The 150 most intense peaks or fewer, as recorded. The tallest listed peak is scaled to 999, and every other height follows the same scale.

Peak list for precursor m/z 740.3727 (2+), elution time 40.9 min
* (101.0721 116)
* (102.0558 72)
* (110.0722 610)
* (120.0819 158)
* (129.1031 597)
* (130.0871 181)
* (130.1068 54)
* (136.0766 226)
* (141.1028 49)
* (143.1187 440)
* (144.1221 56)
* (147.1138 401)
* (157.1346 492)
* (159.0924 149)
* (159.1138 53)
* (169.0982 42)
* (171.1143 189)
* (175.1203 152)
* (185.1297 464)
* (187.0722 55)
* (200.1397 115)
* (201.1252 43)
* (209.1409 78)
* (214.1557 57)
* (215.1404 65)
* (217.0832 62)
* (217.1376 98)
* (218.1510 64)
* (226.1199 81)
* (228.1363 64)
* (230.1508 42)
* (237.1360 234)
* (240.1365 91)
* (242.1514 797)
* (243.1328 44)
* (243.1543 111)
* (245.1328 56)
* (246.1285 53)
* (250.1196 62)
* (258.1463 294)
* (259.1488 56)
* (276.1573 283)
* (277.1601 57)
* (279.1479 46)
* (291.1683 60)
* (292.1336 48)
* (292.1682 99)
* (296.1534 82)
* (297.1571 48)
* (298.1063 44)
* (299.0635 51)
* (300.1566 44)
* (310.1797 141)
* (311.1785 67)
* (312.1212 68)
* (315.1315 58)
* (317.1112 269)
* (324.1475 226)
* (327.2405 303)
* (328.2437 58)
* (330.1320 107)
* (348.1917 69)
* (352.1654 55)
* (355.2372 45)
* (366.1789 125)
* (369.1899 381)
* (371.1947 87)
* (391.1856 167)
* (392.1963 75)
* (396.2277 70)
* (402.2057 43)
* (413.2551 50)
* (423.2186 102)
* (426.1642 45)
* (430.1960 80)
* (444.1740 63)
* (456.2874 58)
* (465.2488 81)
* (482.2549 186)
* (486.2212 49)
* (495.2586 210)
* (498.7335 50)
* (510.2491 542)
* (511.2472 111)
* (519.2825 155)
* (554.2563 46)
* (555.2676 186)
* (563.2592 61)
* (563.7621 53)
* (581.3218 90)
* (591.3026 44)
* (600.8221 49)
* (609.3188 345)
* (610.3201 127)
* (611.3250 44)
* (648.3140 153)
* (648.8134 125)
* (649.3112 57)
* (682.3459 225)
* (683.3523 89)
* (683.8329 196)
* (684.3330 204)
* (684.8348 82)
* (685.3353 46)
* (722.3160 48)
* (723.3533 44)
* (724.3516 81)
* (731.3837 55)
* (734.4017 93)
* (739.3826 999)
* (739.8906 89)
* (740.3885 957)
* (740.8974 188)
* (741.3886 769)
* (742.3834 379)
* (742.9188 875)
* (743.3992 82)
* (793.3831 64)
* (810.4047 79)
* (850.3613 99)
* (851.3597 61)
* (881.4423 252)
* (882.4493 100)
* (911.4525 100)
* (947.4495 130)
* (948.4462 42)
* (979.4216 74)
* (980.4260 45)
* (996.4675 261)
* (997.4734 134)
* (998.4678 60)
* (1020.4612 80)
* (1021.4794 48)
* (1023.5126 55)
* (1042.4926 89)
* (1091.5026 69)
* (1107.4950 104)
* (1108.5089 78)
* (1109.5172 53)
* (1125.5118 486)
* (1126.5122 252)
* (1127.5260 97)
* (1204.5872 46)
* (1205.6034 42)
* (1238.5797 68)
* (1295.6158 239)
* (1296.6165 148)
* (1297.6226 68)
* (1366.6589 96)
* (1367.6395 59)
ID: IAGIEDAQYKDEK
Match probability: 99%
Formula: C64H102N16O24
Monoisotopic mass: 1478.7253 Da
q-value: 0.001
From protein: Protein-arginine omega-N methyltransferase (HMT1, Q5A943)
Position in protein: 165-177
Protein's organism: Candida albicans
Measured neutral mass: 1478.731 Da
Peptide ends: one end was not made by the enzyme
Stretches of unproven order: none
What each peak is: b3 = 242.1514 | y1-H2O = 129.1031 | a2 = 157.1346 | y9 = 1125.5118 | b2 = 185.1297 | y1 = 147.1138 | a4 = 327.2405 | y2-H2O = 258.1463 | y2 = 276.1573 | y8 = 996.4675 | y7 = 881.4423 | y9 isotope = 1126.5122 | y11 = 1295.6158 | immonium Y = 136.0766 | y5 = 682.3459 | y12 2+ isotope = 684.3330 | y12 2+ = 683.8329 | y1-NH3 = 130.0871 | y3 = 391.1856 | y4 = 519.2825 | y11 2+ = 648.3140 | y11 isotope = 1296.6165 | y8 isotope = 997.4734 | y11 2+ isotope = 648.8134 | immonium Q = 101.0721 | b3 isotope = 243.1543 | y9-H2O = 1107.4950 | y7 isotope = 882.4493 | y12 = 1366.6589 | y5 isotope = 683.3523 | AGIE internal = 371.1947 | y12 2+ 2nd isotope = 684.8348 | y6 = 810.4047 | immonium E = 102.0558 | y11 2nd isotope = 1297.6226 | y6-NH3 = 793.3831 | EDAQ internal = 444.1740 | y9 2+ = 563.2592 | y8 2nd isotope = 998.4678 | a4 isotope = 328.2437 | DAQ internal = 315.1315 | y2 isotope = 277.1601 | a3 = 214.1557 | y11 2+ 2nd isotope = 649.3112 | y2-H2O isotope = 259.1488 | y1-H2O isotope = 130.1068 | y9 2+ isotope = 563.7621 | y8 2+ = 498.7335 | y12 2+ 3rd isotope = 685.3353 | y9-H2O 2+ = 554.2563 | b11 = 1204.5872 | b4 = 355.2372 | GIE internal = 300.1566

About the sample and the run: The biological source of the sample is Candida albicans. Sample conditions: material: isolated mitochondria; extract: FASP trypsin digest. Digestion protease: trypsin. Spectra were recorded on LTQ Orbitrap Elite using HCD fragmentation.